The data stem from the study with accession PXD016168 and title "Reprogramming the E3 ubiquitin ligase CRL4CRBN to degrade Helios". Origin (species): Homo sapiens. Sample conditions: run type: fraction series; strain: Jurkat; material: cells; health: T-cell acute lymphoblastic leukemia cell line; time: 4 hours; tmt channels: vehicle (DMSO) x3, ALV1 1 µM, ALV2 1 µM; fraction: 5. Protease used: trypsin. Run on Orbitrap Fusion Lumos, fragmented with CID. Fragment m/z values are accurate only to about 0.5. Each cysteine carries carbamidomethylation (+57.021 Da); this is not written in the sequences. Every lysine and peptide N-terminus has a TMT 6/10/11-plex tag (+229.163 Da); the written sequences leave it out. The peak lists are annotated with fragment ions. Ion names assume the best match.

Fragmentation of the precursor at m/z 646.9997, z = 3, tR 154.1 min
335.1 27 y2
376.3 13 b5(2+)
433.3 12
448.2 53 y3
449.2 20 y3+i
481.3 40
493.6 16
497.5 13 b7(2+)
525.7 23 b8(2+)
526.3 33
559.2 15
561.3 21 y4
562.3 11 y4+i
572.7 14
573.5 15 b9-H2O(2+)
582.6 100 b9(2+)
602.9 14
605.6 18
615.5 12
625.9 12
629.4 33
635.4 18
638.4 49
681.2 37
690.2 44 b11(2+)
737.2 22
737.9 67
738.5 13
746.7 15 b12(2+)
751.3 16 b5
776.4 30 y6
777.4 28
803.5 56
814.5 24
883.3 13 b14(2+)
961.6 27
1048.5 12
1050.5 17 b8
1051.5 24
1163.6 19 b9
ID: SAM[Oxidation]SEIEGIQSLICR (90%)
Mods: oxidation on M3; Elemental formula: C77[13C]4H140N21[15N]O28S2; Monoisotopic mass: 1937.9753 Da; Mass error: +1.0 ppm; Share of listed intensity explained: 43%; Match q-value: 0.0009; Species: Homo sapiens; Observed mass: 1937.977 Da; Residues the ladder does not order: S1-E5, I6-E7, Q10-S11